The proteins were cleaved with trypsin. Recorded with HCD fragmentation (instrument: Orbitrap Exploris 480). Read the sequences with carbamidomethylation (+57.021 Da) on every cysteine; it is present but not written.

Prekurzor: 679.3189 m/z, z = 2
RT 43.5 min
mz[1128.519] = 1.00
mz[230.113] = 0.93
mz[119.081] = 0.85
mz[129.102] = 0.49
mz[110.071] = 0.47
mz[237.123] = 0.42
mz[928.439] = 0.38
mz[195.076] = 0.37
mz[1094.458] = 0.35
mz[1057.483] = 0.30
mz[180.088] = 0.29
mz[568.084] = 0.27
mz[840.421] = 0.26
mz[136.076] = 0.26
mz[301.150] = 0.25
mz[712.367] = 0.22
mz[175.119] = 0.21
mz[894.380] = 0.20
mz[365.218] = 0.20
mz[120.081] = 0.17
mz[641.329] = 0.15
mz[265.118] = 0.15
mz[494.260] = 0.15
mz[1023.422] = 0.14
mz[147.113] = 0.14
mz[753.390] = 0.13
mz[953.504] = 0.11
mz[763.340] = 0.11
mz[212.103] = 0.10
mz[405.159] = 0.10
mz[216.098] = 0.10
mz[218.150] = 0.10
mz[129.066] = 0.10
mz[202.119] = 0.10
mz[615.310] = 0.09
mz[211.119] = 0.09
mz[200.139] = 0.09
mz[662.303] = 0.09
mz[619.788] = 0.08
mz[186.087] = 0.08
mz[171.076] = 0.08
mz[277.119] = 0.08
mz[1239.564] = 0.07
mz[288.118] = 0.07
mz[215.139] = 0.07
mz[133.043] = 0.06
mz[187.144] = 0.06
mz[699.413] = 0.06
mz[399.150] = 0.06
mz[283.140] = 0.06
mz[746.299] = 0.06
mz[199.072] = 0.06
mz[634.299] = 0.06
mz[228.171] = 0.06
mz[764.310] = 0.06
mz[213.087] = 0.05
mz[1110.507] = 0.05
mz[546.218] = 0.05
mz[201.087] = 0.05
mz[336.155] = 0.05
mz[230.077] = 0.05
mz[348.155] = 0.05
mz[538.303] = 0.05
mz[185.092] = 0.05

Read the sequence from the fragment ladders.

The precursor is at m/z 679.3189, its charge is 2+, and its neutral mass is 1356.623 Da.

y series from the C-terminal end, starting value H2O + H+ (19.018):
y1 147.113: +128.095 = K
y2 218.150: +71.037 = A
y3 365.218: +147.068 = F
y4 494.260: +129.042 = E
y5 641.329: +147.069 = F
y6 712.367: +71.038 = A
y8 928.439: +216.072 = a gap that could be D + T, or E + S
y9 1057.483: +129.044 = E
y10 1128.519: +71.036 = A
Whole peptide (MH+) minus the last y ion: 229.11 = a gap that could be Q + T

Starting from a proton (1.007), the b series reads from the N-terminus:
b2 230.113: +229.106 = a gap that could be Q + T
b3 301.150: +71.037 = A

From these steps alone: <gap 229.106>AE<gap 216.072>AFEFAK.

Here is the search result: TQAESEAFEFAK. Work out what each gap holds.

TQ weighs 229.106, for the gap of 229.106.
SE weighs 216.075, for the gap of 216.072.
Its calculated mass is 1356.620 Da, and the precursor gives 1356.623.

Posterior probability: 99%
Fragment matches:
* 147.113 = y1
* 218.150 = y2
* 365.218 = y3
* 494.260 = y4
* 641.329 = y5
* 712.367 = y6
* 928.439 = y8
* 1057.483 = y9
* 1128.519 = y10
* 230.113 = b2
* 301.150 = b3
* 129.102 = y1-H2O
* 200.139 = y2-H2O
* 1110.507 = y10-H2O
* 619.788 = y11-H2O(2+)
* 212.103 = b2-H2O
* 213.087 = b2-NH3
* 283.140 = b3-H2O
* 202.119 = a2
* 288.118 = int. AES
* 348.155 = int. EAF
* 120.081 = imm F